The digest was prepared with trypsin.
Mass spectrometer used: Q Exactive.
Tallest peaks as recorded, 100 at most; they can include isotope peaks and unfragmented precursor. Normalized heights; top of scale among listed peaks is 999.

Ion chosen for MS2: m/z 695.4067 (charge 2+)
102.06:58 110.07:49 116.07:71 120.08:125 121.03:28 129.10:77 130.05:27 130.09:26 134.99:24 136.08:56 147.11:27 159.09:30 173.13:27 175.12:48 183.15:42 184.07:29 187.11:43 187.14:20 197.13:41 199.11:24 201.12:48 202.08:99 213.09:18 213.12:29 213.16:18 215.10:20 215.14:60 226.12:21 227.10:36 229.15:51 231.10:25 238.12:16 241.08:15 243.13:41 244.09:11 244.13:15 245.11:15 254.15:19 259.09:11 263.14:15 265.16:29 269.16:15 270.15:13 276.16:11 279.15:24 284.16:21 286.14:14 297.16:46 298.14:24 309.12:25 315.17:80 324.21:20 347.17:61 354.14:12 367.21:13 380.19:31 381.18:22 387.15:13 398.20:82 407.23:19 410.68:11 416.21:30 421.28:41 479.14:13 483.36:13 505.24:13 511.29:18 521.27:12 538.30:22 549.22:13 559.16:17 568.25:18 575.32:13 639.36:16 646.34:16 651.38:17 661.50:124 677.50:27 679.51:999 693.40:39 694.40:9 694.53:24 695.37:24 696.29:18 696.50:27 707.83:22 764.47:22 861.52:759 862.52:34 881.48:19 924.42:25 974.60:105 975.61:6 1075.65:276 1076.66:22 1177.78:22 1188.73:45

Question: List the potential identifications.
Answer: NSLTLPILSYLR
Match confidence: very high, 99%
Other possibilities: -

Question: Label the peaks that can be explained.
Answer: 136.08 is immonium Y, 175.12 is y1, 184.07 is b2-H2O, 202.08 is b2, 297.16 is b3-H2O, 298.14 is b3-NH3, 315.17 is b3, 398.20 is b4-H2O, 416.21 is b4, 511.29 is b5-H2O, 521.27 is y4-NH3, 538.30 is y4, 651.38 is y5, 764.47 is y6, 861.52 is y7, 862.52 is y7 M+1, 974.60 is y8, 975.61 is y8 M+1, 1075.65 is y9, 1076.66 is y9 M+1, 1188.73 is y10

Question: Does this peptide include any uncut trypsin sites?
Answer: Zero.

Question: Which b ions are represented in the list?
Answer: b2, b3 and b4.